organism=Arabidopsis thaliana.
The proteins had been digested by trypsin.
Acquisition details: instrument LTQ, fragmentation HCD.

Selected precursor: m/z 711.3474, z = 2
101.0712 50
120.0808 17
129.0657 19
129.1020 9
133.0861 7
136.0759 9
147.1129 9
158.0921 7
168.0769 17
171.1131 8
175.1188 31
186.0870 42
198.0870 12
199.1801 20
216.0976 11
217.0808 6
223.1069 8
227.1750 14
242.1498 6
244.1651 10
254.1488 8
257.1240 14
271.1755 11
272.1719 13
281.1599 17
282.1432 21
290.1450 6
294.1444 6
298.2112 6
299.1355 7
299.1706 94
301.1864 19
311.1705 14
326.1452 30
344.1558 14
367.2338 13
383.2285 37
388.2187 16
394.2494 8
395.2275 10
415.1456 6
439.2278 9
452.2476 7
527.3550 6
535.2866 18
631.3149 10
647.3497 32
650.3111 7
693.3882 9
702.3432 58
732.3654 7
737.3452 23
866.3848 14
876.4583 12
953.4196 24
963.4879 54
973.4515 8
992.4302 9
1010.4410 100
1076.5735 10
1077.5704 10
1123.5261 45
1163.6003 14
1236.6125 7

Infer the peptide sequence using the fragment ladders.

Given a precursor m/z of 711.3474 and a charge of 2+, the neutral mass equals 1420.680 Da.

y ions in order from the C-terminus, measured from water plus a proton (19.018):
y1 147.1129: +128.0951 = K
y2 244.1651: +97.0522 = P
y3 301.1864: +57.0213 = G
y4 388.2187: +87.0323 = S
y5 535.2866: +147.0679 = F
y6 650.3111: +115.0245 = D
y7 737.3452: +87.0341 = S
y8 866.3848: +129.0396 = E
y9 953.4196: +87.0348 = S
y10 1010.4410: +57.0214 = G
y11 1123.5261: +113.0851 = L/I
y12 1236.6125: +113.0864 = L/I
Delta (MH+ - last y): 185.08 = a gap consistent with A + N, or G + Q

b ladder, starting at 1.007 for a proton, read from the N-terminus:
b2 186.0870: +185.0797 = a gap consistent with A + N, or G + Q
b3 299.1706: +113.0836 = L/I

That gives <185.0797>LLGSESDFSGPK; these steps do not settle the rest. Any L could be I.

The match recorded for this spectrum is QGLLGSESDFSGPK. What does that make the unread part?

QG weighs 185.080, for the gap of 185.0797.
Calculated mass 1420.683 Da; observed 1420.680 Da.

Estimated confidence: firm, 99%
Peak labels:
- 101.0712: a1
- 120.0808: imm(F)
- 129.1020: y1-H2O
- 147.1129: y1
- 158.0921: a2
- 168.0769: b2-H2O
- 171.1131: GL internal
- 186.0870: b2
- 199.1801: LL-CO internal
- 217.0808: SE internal
- 227.1750: LL internal
- 244.1651: y2
- 271.1755: a3
- 281.1599: b3-H2O
- 282.1432: b3-NH3
- 299.1706: b3
- 301.1864: y3
- 388.2187: y4
- 395.2275: b4-NH3
- 452.2476: b5-NH3
- 535.2866: y5
- 650.3111: y6
- 702.3432: parent-H2O++
- 737.3452: y7
- 866.3848: y8
- 953.4196: y9
- 992.4302: y10-H2O
- 1010.4410: y10
- 1123.5261: y11
- 1236.6125: y12
Probably mixed in: GAQSISTQPFLDR (2+), giving b2 129.0657, y1 175.1188, b3 257.1240, y2 290.1450, b4 344.1558, y5 647.3497, y7 876.4583, y8 963.4879, y9 1076.5735, y10 1163.6003